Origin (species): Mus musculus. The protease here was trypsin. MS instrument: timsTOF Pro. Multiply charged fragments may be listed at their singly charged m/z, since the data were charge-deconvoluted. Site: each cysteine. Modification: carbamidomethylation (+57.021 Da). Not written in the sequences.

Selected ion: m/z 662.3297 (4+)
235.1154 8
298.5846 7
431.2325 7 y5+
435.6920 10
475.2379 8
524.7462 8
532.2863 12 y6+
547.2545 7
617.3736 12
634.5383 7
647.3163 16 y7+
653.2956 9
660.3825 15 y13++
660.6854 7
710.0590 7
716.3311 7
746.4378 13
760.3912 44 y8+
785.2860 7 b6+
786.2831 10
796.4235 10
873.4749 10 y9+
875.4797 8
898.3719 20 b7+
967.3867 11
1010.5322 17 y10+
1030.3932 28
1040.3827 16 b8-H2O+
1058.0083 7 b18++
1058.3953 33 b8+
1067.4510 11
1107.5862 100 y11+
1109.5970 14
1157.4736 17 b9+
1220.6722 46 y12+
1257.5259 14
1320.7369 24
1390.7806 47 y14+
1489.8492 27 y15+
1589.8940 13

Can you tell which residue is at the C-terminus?
R, that is, arginine.

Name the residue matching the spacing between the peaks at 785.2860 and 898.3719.
Observed 113.0859, residue mass 113.0841, matched to leucine or isoleucine (L/I).

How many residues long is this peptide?
The peptide is 24 residues long.

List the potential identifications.
TCEEHQLCVVAVLPHILDTGAAGR (99%)